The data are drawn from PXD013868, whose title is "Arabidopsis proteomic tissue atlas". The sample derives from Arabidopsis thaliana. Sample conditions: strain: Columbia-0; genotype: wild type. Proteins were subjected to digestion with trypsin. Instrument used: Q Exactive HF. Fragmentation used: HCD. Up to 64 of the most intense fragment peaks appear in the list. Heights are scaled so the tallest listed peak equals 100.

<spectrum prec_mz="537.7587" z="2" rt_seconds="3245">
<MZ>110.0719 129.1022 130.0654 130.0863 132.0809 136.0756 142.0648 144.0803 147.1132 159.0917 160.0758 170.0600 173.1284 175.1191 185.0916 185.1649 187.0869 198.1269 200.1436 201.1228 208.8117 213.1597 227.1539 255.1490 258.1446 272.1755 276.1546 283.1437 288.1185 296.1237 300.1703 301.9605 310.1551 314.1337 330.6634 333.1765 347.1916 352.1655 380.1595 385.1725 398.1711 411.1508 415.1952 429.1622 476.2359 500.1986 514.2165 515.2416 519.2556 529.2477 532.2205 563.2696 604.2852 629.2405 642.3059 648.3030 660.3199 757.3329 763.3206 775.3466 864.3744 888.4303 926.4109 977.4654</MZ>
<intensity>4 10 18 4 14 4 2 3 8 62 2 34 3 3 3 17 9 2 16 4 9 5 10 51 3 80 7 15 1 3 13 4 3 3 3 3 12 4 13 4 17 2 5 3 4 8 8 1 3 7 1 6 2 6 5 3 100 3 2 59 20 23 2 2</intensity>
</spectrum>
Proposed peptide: WLDPSEAEK
Estimated probability: 99%
PTMs: none
Chemical formula: C48H71N11O17
Monoisotopic mass: 1073.5029 Da
Explained intensity: 58%
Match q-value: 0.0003
Identified fragments: y6 660.32, a2 272.18, imm. W 159.09, y7 775.35, y8 888.43, b2 300.17, y3 347.19, y1-H2O 129.10, y1 147.11, int(PSEAE) 514.22, precursor-NH3^2 529.25, y2 276.15, y5 563.27, y6-H2O 642.31, b3 415.20, int(PSEA) 385.17, y4 476.24, y1-NH3 130.09, int(PSE) 314.13, y7-H2O 757.33, y6^2 330.66, int(PS) 185.09, int(PSE-H2O) 296.12, int(DPSE) 429.16, y2-H2O 258.14, int(SEA) 288.12